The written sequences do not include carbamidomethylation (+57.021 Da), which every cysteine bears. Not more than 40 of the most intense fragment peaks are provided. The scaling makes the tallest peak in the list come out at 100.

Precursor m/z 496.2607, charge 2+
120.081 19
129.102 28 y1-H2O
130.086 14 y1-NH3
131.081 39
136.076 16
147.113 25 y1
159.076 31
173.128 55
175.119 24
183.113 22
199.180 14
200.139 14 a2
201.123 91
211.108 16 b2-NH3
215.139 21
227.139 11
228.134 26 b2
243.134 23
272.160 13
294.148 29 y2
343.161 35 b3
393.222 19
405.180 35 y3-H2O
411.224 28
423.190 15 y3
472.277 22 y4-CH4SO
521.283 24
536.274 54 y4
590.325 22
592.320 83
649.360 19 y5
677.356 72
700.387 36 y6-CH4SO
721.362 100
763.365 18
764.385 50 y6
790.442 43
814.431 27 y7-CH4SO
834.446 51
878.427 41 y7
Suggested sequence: LNDILEM[Oxidation]K
Match probability: 99%
PTMs: oxidation on M7
Chemical formula: C42H74N10O15S
Intensity explained: 37%
Cleavages seen: 7 of 7
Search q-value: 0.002

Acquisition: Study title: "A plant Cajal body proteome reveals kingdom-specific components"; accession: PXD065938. The sample comes from Nicotiana benthamiana. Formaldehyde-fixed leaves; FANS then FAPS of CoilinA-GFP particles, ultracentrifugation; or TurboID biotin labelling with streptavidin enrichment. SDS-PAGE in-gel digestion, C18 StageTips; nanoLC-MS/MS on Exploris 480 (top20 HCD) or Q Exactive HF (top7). Sample conditions: material: leaf nuclear fractions and isolated Cajal bodies; extract: fluorescence-activated sorted nuclei and particles, crosslink reversed; method: label-free, Orbitrap Exploris 480, top20 HCD; pooled peak list. The digestion used trypsin. Fragments with a clear isotope pattern were recalculated as singly charged ions.